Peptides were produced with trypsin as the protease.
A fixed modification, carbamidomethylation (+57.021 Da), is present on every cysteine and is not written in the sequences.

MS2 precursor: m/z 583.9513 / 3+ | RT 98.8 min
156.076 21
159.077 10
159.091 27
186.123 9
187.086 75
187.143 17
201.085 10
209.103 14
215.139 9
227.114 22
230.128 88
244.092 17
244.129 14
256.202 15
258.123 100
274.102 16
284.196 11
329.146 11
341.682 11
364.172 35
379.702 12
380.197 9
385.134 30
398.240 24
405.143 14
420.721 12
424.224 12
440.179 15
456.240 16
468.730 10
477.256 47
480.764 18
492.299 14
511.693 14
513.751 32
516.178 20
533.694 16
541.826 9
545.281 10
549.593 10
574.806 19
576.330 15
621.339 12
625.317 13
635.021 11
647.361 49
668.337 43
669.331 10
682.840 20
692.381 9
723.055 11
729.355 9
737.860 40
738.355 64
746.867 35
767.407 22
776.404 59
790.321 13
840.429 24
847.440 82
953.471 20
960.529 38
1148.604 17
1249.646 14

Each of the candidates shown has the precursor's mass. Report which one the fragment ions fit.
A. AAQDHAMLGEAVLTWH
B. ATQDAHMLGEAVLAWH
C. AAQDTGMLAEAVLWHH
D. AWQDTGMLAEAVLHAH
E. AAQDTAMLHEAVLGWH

D: AWQDTGMLAEAVLHAH. Counting the matched b and y ions gives 2 for A, 2 for B, 2 for C, 19 for D and 3 for E.

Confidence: 0.99
Fragment assignments:
  156.076 y1+
  159.077 internal TG
  159.091 immonium W
  201.085 internal AE
  209.103 y2-H2O+
  227.114 y2+
  230.128 a2+
  244.092 internal QD
  258.123 b2+
  274.102 internal DTG
  284.196 internal AVL
  364.172 y3+
  379.702 y7-H2O++
  405.143 internal DTGM
  424.224 y8++
  477.256 y4+
  480.764 y9++
  574.806 y11++
  576.330 y5+
  625.317 y12++
  647.361 y6+
  682.840 y13++
  737.860 y14-H2O++
  738.355 y14-NH3++
  746.867 y14++
  776.404 y7+
  790.321 b7+
  847.440 y8+
  960.529 y9+
  1148.604 y11+
  1249.646 y12+